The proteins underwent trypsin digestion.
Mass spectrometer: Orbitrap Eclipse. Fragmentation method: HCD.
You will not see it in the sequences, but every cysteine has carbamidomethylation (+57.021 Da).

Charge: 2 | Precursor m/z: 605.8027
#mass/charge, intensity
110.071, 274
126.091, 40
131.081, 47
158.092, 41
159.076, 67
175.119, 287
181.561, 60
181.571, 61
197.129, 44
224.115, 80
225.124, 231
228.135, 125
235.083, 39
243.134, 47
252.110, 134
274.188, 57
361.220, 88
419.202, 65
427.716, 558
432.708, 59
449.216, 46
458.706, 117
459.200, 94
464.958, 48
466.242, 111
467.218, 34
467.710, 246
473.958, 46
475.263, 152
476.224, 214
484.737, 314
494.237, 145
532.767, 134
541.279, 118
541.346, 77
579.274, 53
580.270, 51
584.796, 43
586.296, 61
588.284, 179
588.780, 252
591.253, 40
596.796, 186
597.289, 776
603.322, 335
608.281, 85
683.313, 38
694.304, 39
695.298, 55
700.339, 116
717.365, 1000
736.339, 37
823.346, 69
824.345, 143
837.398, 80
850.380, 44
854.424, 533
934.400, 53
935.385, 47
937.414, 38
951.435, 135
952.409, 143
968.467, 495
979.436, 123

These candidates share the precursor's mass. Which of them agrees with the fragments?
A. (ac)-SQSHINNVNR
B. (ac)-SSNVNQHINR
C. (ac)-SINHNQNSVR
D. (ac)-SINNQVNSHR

C: (ac)-SINHNQNSVR.

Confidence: highly likely
Peak labels: y6 (717.365), parent-17(2+) (597.289), y7(2+) (427.716), y7 (854.424), y8 (968.467), y5 (603.322), y8(2+) (484.737), y1 (175.119), imm H (110.071), b2-18 (225.124), b4-18 (476.224), parent-18(2+) (596.796), y4 (475.263), b4 (494.237), y8-17 (951.435), int NH (252.110), y9-17(2+) (532.767), int IN (228.135), y9(2+) (541.279), y6-17 (700.339), a4 (466.242), y3 (361.220), b5 (608.281), int NH-28 (224.115), y7-17 (837.398), y7-17(2+) (419.202), y5-17 (586.296), y2 (274.188), b2 (243.134), b7 (850.380), y1-17 (158.092), b5-17 (591.253), b8 (937.414), b6 (736.339)